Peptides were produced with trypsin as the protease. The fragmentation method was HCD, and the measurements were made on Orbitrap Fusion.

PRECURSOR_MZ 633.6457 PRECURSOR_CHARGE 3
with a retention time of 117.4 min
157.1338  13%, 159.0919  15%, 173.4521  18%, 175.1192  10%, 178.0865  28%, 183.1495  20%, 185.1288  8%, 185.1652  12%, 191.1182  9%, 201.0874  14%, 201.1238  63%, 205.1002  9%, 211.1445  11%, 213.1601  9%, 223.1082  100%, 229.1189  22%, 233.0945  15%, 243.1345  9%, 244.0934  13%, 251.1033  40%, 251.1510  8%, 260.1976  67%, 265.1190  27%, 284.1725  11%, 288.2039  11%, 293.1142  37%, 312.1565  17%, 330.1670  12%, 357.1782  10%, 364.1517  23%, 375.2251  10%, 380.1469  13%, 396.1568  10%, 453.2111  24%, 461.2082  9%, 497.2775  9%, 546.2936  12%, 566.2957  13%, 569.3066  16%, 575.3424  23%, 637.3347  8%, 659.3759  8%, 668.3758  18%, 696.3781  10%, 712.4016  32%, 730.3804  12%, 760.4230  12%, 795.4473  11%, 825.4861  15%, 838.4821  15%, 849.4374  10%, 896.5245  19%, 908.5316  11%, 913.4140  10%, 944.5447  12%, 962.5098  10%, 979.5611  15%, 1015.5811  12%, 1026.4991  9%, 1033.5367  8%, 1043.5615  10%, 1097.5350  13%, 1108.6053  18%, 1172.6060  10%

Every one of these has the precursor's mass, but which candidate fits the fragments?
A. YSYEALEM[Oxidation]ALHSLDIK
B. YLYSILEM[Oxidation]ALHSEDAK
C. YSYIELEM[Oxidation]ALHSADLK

Result: A, YSYEALEM[Oxidation]ALHSLDIK. Matched ions (b and y): 9 for A, 0 for B and 3 for C.

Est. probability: 99%
Peak identities:
y2	260.1976
y3	375.2251
y5	575.3424
y6	712.4016
y7	825.4861
y8	896.5245
y9	1043.5615
y10	1172.6060
b2	251.1033
y9-CH4SO	979.5611
y10-CH4SO	1108.6053
b2-H2O	233.0945
b3-H2O	396.1568
a2	223.1082
int(YEA)	364.1517
int(SYE)	380.1469
int(HSLD)	453.2111
int(ALEM[Oxidation])	461.2082